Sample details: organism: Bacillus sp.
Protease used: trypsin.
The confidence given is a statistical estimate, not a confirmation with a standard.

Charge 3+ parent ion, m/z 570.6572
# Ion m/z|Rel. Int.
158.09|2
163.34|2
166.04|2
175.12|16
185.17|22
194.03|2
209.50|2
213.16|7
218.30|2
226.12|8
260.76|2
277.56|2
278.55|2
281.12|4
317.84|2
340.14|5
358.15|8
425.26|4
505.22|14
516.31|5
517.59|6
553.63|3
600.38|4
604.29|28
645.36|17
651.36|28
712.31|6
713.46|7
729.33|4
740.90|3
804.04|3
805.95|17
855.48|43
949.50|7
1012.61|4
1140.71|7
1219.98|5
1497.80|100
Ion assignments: y1 = 175.12, y4 = 516.31, y5 = 645.36, y13 = 1497.80, y14^2 = 805.95, b2 = 213.16, y1-NH3 = 158.09, a2 = 185.17, prec^2 = 855.48, QP internal = 226.12
Match: VLAERTGQPLEVIER
Match confidence: fairly high
Competing matches: none found
Calculated mass: 1708.9472 Da; Mass error: +1.5 ppm